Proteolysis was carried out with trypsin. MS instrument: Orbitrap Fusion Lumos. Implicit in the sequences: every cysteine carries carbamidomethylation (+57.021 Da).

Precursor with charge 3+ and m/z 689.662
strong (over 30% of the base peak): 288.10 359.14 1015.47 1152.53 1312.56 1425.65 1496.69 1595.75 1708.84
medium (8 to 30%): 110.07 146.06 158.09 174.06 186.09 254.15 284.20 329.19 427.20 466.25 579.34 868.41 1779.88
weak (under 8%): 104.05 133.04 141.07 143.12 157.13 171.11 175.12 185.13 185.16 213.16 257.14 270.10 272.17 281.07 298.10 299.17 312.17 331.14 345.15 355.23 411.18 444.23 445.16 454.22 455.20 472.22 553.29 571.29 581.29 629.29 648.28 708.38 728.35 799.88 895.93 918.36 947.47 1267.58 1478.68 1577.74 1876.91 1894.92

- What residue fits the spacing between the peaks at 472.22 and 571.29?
  The gap amounts to 99.07; the matching residue is valine (V) at residue mass 99.07.

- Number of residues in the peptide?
  17 amino acid residues.

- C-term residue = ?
  Arginine, R.

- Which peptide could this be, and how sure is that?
  [Acetyl]-MNAIVALCHFCELHGPR
Estimated confidence: 99%

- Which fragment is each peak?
  y1	175.12
y2	272.17
y3	329.19
y4	466.25
y5	579.34
y6	708.38
y7	868.41
y8	1015.47
y9	1152.53
y10	1312.56
y11	1425.65
y12	1496.69
y13	1595.75
y14	1708.84
y15	1779.88
b1	174.06
b2	288.10
b3	359.14
b4	472.22
b5	571.29
y1-NH3	158.09
y3-NH3	312.17
y10-NH3++	648.28
y12-H2O	1478.68
y13-H2O	1577.74
b4-NH3	455.20
a1	146.06
a3	331.14
a4	444.23
int VA-CO	143.12
int AI-CO	157.13
int VA	171.11
int AI	185.13
int IV-CO	185.16
int NA	186.09
int IV	213.16
int CH-CO	270.10
int AIV	284.20
int CH	298.10
int NAI	299.17
int AIVA	355.23
int LCH	411.18
int CHF	445.16
imm. M	104.05
imm. H	110.07
imm. C(cam)	133.04

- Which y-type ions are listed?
  y1, y2, y3, y4, y5, y6, y7, y8, y9, y10, y11, y12, y13, y14 and y15.

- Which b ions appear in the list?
  b1, b2, b3, b4 and b5.

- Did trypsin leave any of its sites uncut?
  No site was missed.